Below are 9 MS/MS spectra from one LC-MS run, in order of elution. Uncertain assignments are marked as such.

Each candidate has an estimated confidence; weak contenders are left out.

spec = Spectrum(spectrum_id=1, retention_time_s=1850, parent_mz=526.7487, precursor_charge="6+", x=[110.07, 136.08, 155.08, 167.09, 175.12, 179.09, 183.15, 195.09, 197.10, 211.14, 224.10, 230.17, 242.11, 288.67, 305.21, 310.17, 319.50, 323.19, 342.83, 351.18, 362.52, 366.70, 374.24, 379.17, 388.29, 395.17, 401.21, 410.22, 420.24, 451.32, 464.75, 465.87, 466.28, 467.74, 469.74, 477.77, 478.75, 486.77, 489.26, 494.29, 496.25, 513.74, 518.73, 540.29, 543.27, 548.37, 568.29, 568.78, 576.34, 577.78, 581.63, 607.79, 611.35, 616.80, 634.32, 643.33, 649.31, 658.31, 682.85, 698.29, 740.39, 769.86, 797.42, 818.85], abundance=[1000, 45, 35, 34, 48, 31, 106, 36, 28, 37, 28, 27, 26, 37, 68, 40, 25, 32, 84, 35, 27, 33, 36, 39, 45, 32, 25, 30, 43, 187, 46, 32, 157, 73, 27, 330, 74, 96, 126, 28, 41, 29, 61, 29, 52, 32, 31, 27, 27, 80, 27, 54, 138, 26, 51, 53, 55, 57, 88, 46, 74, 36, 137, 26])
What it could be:
- (+304.21)-RDS(+79.97)SSHEETPGSHPLYGHGEC(+57.02)K(+304.21) 0.70
- (+304.21)-RDSS(+79.97)SHEETPGSHPLYGHGEC(+57.02)K(+304.21) 0.25
Same sequence; the site is what is uncertain.
Taxon: Homo sapiens
Peak identities (first sequence): 451.32 -> y1, 611.35 -> y2, 740.39 -> y3, 797.42 -> y4, 467.74 -> y5++, 496.25 -> y6++, 577.78 -> y7++, 634.32 -> y8++, 682.85 -> y9++, 581.63 -> y13+++, 576.34 -> b2, 288.67 -> b2++, 395.17 -> b7+++, 568.78 -> y7-H2O++, 323.19 -> b3-H3PO4++, 366.70 -> b4-H3PO4++, 410.22 -> b5-H3PO4++, 478.75 -> b6-H3PO4++, 518.73 -> b6-H2O++, 543.27 -> b7-H3PO4++, 607.79 -> b8-H3PO4++, 698.29 -> b9-H2O++, 818.85 -> b12-H2O++, 155.08 -> int(PG), 167.09 -> int(GH-CO), 183.15 -> int(PL-CO), 195.09 -> int(GH), 211.14 -> int(PL), 224.10 -> int(PGS-H2O), 242.11 -> int(PGS), 379.17 -> int(PGSH), 568.29 -> int(PLYGH), 110.07 -> immonium H, 136.08 -> immonium Y, 305.21 -> cleaved tag

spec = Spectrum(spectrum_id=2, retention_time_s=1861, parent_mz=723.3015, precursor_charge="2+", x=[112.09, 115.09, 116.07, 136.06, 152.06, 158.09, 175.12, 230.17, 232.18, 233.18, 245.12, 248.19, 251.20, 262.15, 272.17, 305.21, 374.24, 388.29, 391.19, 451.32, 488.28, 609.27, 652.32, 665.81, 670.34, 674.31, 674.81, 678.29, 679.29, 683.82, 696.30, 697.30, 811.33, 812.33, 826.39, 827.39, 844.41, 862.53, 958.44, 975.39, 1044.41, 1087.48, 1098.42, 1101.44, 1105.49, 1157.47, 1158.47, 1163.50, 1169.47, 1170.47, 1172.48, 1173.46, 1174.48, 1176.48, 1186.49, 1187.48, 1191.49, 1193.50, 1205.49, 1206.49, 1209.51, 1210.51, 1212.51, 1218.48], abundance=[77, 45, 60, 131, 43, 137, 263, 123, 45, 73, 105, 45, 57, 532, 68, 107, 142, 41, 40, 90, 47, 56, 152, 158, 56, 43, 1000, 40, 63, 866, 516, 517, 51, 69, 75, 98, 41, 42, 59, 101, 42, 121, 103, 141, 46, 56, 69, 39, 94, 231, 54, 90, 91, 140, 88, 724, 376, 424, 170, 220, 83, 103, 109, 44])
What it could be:
- (+304.21)-S(+79.97)YDSSMESR 0.99
Mods: a TMTpro tag on the N-terminus and phosphorylation on S1; Taxon: Homo sapiens; Stretches of unproven order: S1-Y2, S5-M6
Peak identities: 175.12 -> y1, 262.15 -> y2, 391.19 -> y3, 609.27 -> y5, 696.30 -> y6, 811.33 -> y7, 158.09 -> y1-NH3, 245.12 -> y2-NH3, 678.29 -> y6-H2O, 652.32 -> b3-H3PO4, 826.39 -> b5-H3PO4, 674.31 -> p-H3PO4++, 112.09 -> immonium R-NH3, 305.21 -> cleaved tag

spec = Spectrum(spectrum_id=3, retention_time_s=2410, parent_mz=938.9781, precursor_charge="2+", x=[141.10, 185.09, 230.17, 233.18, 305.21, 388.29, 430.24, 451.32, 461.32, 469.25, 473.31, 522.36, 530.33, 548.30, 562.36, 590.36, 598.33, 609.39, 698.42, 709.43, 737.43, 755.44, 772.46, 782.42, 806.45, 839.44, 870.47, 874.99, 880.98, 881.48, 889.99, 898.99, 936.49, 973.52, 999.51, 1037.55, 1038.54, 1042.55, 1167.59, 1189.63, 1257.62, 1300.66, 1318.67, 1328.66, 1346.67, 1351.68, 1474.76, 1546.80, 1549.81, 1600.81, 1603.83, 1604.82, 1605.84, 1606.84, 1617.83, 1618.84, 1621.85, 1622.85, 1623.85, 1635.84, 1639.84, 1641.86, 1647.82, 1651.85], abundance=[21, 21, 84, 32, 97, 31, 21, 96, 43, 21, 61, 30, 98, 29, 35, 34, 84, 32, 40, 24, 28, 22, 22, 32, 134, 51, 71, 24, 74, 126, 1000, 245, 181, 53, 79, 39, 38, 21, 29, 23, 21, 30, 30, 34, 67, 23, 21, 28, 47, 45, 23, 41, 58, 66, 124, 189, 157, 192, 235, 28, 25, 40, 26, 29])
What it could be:
- (+304.21)-REFS(+79.97)GGSYSAK(+304.21) 0.75
- (+304.21)-REFSGGS(+79.97)YSAK(+304.21) 0.20
Same sequence; the site is what is uncertain.
Taxon: Homo sapiens
Peak identities (first sequence): 451.32 -> y1, 522.36 -> y2, 609.39 -> y3, 772.46 -> y4, 973.52 -> y7, 461.32 -> b1, 590.36 -> b2, 737.43 -> b3, 1042.55 -> y8-H3PO4, 1189.63 -> y9-H3PO4, 1318.67 -> y10-H3PO4, 806.45 -> b4-H3PO4, 1257.62 -> b9-H3PO4, 1328.66 -> b10-H3PO4, 562.36 -> a2, 709.43 -> a3, 889.99 -> p-H3PO4++, 305.21 -> cleaved tag

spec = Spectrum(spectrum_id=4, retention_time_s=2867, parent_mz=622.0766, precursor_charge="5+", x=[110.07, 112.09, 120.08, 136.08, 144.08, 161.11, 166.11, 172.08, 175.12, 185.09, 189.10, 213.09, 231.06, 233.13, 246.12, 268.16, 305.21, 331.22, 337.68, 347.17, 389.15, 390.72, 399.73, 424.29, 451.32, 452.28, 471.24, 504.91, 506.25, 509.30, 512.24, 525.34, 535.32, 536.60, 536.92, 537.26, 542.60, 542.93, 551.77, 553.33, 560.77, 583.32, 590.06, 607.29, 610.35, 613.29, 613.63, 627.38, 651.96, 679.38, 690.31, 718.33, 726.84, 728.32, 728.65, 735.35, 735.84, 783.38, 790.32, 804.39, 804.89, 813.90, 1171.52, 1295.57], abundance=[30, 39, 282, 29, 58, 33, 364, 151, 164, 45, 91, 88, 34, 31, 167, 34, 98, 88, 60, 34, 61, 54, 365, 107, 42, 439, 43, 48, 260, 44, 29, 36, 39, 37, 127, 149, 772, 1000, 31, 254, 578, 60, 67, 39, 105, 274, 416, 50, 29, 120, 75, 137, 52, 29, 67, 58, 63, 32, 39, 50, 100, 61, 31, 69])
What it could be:
- (+304.21)-FTGS(+79.97)FDDDPDPHRDPYGEEVDRR 0.99
Mods: a TMTpro tag on the N-terminus and phosphorylation on S4; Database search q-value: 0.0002; Taxon: Homo sapiens; Stretches of unproven order: S4-F5, P9-D10, P11-D14, Y16-E18, E19-D21
Peak identities: 175.12 -> y1, 331.22 -> y2, 166.11 -> y2++, 337.68 -> y5++, 512.24 -> y8++, 560.77 -> y9++, 542.60 -> y13+++, 613.29 -> y15+++, 728.32 -> y18+++, 452.28 -> b1, 553.33 -> b2, 610.35 -> b3, 551.77 -> y9-H2O++, 804.39 -> y13-H2O++, 804.89 -> y13-NH3++, 535.32 -> b2-H2O, 679.38 -> b4-H3PO4, 1171.52 -> b8-H3PO4, 424.29 -> a1, 525.34 -> a2, 185.09 -> int(DP-CO), 213.09 -> int(DP), 231.06 -> int(DD), 506.25 -> int(DPHR), 718.33 -> int(PDPHRD), 110.07 -> immonium H, 112.09 -> immonium R-NH3, 120.08 -> immonium F, 136.08 -> immonium Y, 305.21 -> cleaved tag, 542.93 -> y13+++ isotope, 613.63 -> y15+++ isotope, 728.65 -> y18+++ isotope

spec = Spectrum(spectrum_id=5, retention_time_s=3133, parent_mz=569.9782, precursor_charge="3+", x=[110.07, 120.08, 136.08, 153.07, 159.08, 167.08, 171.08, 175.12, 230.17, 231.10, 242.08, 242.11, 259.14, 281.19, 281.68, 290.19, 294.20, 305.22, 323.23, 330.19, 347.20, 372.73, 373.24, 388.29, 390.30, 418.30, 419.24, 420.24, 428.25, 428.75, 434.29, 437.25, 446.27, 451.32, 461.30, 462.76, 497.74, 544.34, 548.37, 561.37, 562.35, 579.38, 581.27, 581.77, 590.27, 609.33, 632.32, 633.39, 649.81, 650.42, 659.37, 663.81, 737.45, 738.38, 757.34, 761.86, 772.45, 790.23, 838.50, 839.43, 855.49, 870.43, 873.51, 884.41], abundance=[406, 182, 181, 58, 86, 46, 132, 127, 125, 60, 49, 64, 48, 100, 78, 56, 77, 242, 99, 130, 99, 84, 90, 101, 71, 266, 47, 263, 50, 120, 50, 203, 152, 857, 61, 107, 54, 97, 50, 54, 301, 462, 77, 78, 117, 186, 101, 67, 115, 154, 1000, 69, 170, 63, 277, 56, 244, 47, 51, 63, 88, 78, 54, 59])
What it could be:
- (+304.21)-LGS(+79.97)DLTSAQK(+304.21) 0.99
Mods: a TMTpro tag on the N-terminus, phosphorylation on S3 and a TMTpro tag on K10; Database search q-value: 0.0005; Taxon: Homo sapiens; Stretches of unproven order: G2-D4
Peak identities: 451.32 -> y1, 579.38 -> y2, 290.19 -> y2++, 650.42 -> y3, 737.45 -> y4, 838.50 -> y5, 418.30 -> b1, 757.34 -> b4, 870.43 -> b5, 434.29 -> y1-NH3, 561.37 -> y2-H2O, 562.35 -> y2-NH3, 281.68 -> y2-NH3++, 633.39 -> y3-NH3, 544.34 -> b3-H3PO4, 659.37 -> b4-H3PO4, 772.45 -> b5-H3PO4, 390.30 -> a1, 159.08 -> int(SA), 305.22 -> cleaved tag

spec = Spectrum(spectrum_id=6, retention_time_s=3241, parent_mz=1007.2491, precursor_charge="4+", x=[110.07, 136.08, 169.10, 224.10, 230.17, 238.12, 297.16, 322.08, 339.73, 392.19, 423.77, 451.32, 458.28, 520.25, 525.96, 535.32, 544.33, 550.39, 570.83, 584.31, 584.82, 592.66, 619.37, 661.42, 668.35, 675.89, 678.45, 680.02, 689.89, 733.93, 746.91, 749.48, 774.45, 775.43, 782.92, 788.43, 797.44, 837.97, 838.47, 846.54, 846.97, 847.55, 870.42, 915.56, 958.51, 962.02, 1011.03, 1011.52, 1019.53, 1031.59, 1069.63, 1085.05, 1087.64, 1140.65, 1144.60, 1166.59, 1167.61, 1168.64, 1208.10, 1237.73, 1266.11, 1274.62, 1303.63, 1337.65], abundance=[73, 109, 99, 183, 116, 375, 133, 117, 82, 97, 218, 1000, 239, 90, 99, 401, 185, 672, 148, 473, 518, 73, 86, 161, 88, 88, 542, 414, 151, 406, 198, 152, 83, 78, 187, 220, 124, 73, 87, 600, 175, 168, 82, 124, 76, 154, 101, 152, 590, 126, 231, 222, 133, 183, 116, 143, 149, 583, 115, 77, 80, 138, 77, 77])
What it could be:
- (+304.21)-SRPEAVSHPLNTVTEDMYTNGSPAPGS(+79.97)PAQVK(+304.21) 0.90
Mods: a TMTpro tag on the N-terminus, phosphorylation on S27 and a TMTpro tag on K32; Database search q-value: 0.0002; Taxon: Homo sapiens; Stretches of unproven order: S1-R2, P3-E4, A5-S7, P9-L10, T14-E15, T19-S22, P23-A24, P25-S27
Peak identities: 451.32 -> y1, 550.39 -> y2, 678.45 -> y3, 339.73 -> y3++, 749.48 -> y4, 846.54 -> y5, 423.77 -> y5++, 1167.61 -> y8, 584.31 -> y8++, 668.35 -> y10++, 870.42 -> y30++++, 774.45 -> b4, 1031.59 -> b7, 1168.64 -> b8, 584.82 -> b8++, 689.89 -> b10++, 746.91 -> b11++, 797.44 -> b12++, 846.97 -> b13++, 962.02 -> b15++, 1019.53 -> b16++, 680.02 -> b16+++, 1085.05 -> b17++, 1166.59 -> b18++, 661.42 -> y3-NH3, 915.56 -> y6-H3PO4, 458.28 -> y6-H3PO4++, 1069.63 -> y8-H3PO4, 535.32 -> y8-H3PO4++, 1237.73 -> y10-H3PO4, 788.43 -> b12-H2O++, 837.97 -> b13-H2O++, 838.47 -> b13-NH3++, 1208.10 -> b19-H2O++, 1337.65 -> b22-NH3++, 1140.65 -> a8, 169.10 -> int(PA), 297.16 -> int(PAQ), 322.08 -> int(PGS(+79.97)), 110.07 -> immonium H, 136.08 -> immonium Y

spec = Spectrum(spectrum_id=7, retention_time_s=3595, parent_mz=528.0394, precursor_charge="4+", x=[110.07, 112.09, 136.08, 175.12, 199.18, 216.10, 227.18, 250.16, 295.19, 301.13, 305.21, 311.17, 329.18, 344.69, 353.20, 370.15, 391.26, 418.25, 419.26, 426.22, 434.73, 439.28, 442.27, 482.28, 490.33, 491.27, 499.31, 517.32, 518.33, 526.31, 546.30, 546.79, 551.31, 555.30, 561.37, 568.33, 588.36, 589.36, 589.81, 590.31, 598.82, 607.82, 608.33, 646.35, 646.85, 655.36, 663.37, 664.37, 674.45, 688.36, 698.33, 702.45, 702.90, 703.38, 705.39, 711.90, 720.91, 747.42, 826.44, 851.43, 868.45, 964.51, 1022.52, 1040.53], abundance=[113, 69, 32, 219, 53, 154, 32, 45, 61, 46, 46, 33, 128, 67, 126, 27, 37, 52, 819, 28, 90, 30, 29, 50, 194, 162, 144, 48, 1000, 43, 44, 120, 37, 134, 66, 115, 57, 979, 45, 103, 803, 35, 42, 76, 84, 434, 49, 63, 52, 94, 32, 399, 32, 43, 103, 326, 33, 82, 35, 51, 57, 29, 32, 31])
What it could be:
- (+304.21)-NVALLSQLYHS(+79.97)PARR 0.99
Mods: a TMTpro tag on the N-terminus and phosphorylation on S11; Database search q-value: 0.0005; Taxon: Homo sapiens; Stretches of unproven order: L5-S11, P12-R14
Peak identities: 175.12 -> y1, 499.31 -> y4, 250.16 -> y4++, 419.26 -> b1, 518.33 -> b2, 589.36 -> b3, 702.45 -> b4, 482.28 -> y4-NH3, 568.33 -> y5-H3PO4, 705.39 -> y6-H3PO4, 353.20 -> y6-H3PO4++, 868.45 -> y7-H3PO4, 434.73 -> y7-H3PO4++, 491.27 -> y8-H3PO4++, 555.30 -> y9-H3PO4++, 598.82 -> y10-H3PO4++, 655.36 -> y11-H3PO4++, 711.90 -> y12-H3PO4++, 747.42 -> y13-H3PO4++, 391.26 -> a1, 490.33 -> a2, 561.37 -> a3, 674.45 -> a4, 199.18 -> int(LL-CO), 216.10 -> int(SQ), 227.18 -> int(LL), 301.13 -> int(YH), 311.17 -> int(LSQ-H2O), 329.18 -> int(LSQ), 442.27 -> int(LLSQ), 110.07 -> immonium H, 112.09 -> immonium R-NH3, 136.08 -> immonium Y, 305.21 -> cleaved tag

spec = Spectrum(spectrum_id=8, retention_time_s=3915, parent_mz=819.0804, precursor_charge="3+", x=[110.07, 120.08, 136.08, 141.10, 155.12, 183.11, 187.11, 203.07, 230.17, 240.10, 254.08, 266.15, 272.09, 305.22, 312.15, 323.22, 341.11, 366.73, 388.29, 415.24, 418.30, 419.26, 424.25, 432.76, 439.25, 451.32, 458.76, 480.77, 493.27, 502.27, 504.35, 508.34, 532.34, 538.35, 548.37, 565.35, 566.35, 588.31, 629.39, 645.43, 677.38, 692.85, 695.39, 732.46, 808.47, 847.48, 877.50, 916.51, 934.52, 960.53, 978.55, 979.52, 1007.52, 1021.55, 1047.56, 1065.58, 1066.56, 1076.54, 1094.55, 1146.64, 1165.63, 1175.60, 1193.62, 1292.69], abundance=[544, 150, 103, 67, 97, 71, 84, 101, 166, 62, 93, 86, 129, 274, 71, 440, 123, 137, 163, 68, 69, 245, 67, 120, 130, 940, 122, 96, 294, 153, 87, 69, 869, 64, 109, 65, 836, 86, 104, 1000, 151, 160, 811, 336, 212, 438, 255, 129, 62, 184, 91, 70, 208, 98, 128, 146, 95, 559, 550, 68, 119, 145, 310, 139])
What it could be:
- (+304.21)-NLLSDC(+57.02)SVVSTS(+79.97)LEDK(+304.21) 0.85
- (+304.21)-NLLSDC(+57.02)SVVS(+79.97)TSLEDK(+304.21) 0.10
Same sequence; the site is what is uncertain.
Mods: a TMTpro tag on the N-terminus, carbamidomethylation on C6, phosphorylation on S12 and a TMTpro tag on K16; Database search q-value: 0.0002; Taxon: Homo sapiens; Stretches of unproven order: S10-S12
Peak identities (first sequence): 451.32 -> y1, 566.35 -> y2, 695.39 -> y3, 808.47 -> y4, 419.26 -> b1, 532.34 -> b2, 645.43 -> b3, 732.46 -> b4, 847.48 -> b5, 1007.52 -> b6, 1094.55 -> b7, 1193.62 -> b8, 1292.69 -> b9, 677.38 -> y3-H2O, 877.50 -> y5-H3PO4, 439.25 -> y5-H3PO4++, 978.55 -> y6-H3PO4, 1065.58 -> y7-H3PO4, 1175.60 -> b8-H2O, 504.35 -> a2, 979.52 -> a6, 1066.56 -> a7, 1165.63 -> a8, 187.11 -> int(SV), 203.07 -> int(SD), 305.22 -> cleaved tag

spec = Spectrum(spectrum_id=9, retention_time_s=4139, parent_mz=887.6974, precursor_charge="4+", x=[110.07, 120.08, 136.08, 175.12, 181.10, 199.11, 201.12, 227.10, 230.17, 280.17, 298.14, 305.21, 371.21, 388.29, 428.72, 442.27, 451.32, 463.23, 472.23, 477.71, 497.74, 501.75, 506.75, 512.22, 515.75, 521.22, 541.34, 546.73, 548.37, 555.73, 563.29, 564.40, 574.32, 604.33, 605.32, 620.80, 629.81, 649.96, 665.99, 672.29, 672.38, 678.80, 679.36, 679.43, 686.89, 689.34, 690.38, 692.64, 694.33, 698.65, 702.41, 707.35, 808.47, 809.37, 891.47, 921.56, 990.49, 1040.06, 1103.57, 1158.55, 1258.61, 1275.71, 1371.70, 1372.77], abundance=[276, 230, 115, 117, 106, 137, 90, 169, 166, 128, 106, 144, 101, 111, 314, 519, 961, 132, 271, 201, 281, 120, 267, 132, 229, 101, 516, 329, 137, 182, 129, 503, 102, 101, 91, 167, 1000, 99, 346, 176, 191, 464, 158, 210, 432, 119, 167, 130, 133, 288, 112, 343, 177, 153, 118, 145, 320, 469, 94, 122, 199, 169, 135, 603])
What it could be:
- (+304.21)-HVMS(+79.97)DSSLDLPTVSGQHPPAADIEDLK(+304.21) 0.99
Mods: a TMTpro tag on the N-terminus, phosphorylation on S4 and a TMTpro tag on K27; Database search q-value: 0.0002; Taxon: Homo sapiens; Stretches of unproven order: S4-D5, S7-D9, P11-V13, S14-H17, P19-D22
Peak identities: 451.32 -> y1, 564.40 -> y2, 679.43 -> y3, 808.47 -> y4, 921.56 -> y5, 1275.71 -> y9, 1372.77 -> y10, 686.89 -> y10++, 891.47 -> y14++, 1040.06 -> y17++, 442.27 -> b1, 541.34 -> b2, 672.38 -> b3, 477.71 -> b5++, 521.22 -> b6++, 678.80 -> b9++, 371.21 -> b4-H3PO4++, 428.72 -> b5-H3PO4++, 472.23 -> b6-H3PO4++, 512.22 -> b6-H2O++, 515.75 -> b7-H3PO4++, 555.73 -> b7-H2O++, 1258.61 -> b9-H3PO4, 629.81 -> b9-H3PO4++, 1371.70 -> b10-H3PO4, 181.10 -> int(PT-H2O), 199.11 -> int(PT), 201.12 -> int(SL), 110.07 -> immonium H, 305.21 -> cleaved tag

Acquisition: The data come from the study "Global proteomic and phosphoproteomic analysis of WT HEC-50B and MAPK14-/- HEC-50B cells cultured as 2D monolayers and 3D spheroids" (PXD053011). organism=Homo sapiens. Experimental condition: strain: HEC-50B; material: cells; time: 12 days culture; extract: phosphopeptides (Fe-NTA enrichment); mixed conditions: wild type and MAPK14 knockout, 2D monolayer and 3D spheroid; fraction: 3. Proteolysis: trypsin. Data were collected with HCD fragmentation on Orbitrap Exploris 480.